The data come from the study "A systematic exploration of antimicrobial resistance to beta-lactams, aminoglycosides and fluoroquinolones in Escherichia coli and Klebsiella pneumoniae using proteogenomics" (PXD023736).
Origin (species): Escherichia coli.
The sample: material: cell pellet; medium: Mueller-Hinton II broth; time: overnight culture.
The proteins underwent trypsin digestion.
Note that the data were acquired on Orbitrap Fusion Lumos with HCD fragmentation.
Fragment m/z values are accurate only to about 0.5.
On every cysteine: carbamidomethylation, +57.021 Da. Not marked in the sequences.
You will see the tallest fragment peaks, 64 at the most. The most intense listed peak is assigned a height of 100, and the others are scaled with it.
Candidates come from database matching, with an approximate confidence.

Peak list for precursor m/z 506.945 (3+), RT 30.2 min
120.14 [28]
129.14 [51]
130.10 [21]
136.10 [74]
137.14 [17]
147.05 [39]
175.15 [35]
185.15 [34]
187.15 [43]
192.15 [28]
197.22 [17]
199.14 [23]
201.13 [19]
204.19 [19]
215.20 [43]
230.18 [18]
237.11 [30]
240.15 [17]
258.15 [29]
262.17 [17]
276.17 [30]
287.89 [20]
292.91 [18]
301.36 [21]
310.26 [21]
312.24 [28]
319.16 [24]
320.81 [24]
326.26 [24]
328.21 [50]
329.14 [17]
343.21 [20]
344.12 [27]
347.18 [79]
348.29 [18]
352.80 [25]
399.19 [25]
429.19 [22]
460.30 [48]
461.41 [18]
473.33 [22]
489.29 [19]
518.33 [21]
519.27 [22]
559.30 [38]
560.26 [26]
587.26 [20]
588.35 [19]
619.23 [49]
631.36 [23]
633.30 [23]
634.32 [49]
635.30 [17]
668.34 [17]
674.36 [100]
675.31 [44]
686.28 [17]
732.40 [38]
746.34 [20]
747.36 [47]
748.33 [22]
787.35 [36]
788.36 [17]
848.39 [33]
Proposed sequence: M[Oxidation]NKTQLIDVIAEK (confidence 0.99)
Mods: oxidation on M1; Monoisotopic mass: 1517.8123 Da; Explained intensity: 35%; Bonds covered: 9 of 12; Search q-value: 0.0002; From protein: DNA-binding protein HU-alpha (hupA, P0ACF2); Position in protein: 1-13; Species: Escherichia coli; Precursor neutral mass: 1517.813 Da; Residues whose order the peaks leave open: M1-N2, K3-Q5
What each peak is: 147.05 [y1]; 276.17 [y2]; 347.18 [y3]; 460.30 [y4]; 559.30 [y5]; 674.36 [y6]; 787.35 [y7]; 262.17 [b2]; 619.23 [b5]; 310.26 [b5++]; 732.40 [b6]; 587.26 [b10++]; 129.14 [y1-H2O]; 258.15 [y2-H2O]; 461.41 [y4 iso1]; 675.31 [y6 iso1]; 788.36 [y7 iso1]